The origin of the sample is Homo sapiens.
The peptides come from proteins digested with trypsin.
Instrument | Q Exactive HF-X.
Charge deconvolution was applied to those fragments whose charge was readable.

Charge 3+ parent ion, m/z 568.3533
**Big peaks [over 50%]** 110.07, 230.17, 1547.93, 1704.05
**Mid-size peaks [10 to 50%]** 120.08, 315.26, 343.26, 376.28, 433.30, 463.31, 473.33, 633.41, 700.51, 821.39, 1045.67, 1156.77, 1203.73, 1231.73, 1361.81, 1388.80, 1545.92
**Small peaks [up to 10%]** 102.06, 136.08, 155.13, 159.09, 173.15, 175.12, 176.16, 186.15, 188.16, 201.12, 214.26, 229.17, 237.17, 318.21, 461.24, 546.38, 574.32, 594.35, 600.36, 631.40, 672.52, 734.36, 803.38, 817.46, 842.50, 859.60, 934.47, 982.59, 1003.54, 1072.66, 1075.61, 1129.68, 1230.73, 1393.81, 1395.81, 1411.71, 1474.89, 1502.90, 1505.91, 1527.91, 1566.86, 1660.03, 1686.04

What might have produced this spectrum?
1) (+229.16)-LK(+229.16)WGEGTPK(+229.16) 99%

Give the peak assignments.
  376.28 y1+
  473.33 y2+
  237.17 y2++
  631.40 y4+
  817.46 y6+
  1003.54 y7+
  343.26 b1+
  700.51 b2+
  1072.66 b5+
  1129.68 b6+
  1230.73 b7+
  463.31 b4-H2O++
  315.26 a1+
  672.52 a2+
  102.06 imm. E
  159.09 imm. W
  230.17 whole tag

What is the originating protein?
Fibronectin type-III domain-containing protein 3A (FNDC3A, Q9Y2H6), residues 969 to 977.

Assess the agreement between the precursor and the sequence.
The calculated value is m/z 568.3535, and the resulting error is -0.3 ppm.

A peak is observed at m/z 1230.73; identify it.
The annotation at m/z 1230.73 is b7+, which stands for the first 7 residues (LKWGEGT), charge 1+.